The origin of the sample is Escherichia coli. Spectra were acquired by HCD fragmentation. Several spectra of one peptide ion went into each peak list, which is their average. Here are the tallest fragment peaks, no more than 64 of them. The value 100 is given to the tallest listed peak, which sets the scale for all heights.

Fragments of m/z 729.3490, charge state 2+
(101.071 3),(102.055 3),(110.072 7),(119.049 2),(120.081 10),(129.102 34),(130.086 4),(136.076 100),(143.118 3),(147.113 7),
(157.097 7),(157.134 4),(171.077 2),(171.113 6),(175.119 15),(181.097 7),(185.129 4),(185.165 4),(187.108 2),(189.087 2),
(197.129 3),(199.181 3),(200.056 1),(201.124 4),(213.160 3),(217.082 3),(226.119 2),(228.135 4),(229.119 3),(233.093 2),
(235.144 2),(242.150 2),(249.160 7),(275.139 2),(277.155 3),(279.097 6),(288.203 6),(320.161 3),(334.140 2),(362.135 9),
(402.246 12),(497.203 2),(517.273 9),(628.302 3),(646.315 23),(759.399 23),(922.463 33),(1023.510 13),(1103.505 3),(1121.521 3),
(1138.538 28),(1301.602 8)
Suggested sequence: GVYN[+0.9840]TYIEDNLR [99%]
Modifications: deamidation on N4; Molecular formula: C64H96N16O23; Calculated mass: 1456.6834 Da; Explained intensity: 76%; Cleavages seen: 10 of 11
Marked peaks:
immonium Y	136.076
a2	129.102
y7	922.463
y9	1138.538
y5	646.315
y6	759.399
y1	175.119
y8	1023.510
y3	402.246
y4	517.273
y10	1301.602
b2	157.097
internal YI-CO	249.160
internal YN[+0.9840]	279.097
y2	288.203
internal NL	228.135
internal N[+0.9840]T	217.082
y9-NH3	1121.521
b3	320.161
immonium E	102.055
internal YI	277.155
y5-H2O	628.302
internal N[+0.9840]T-CO	189.087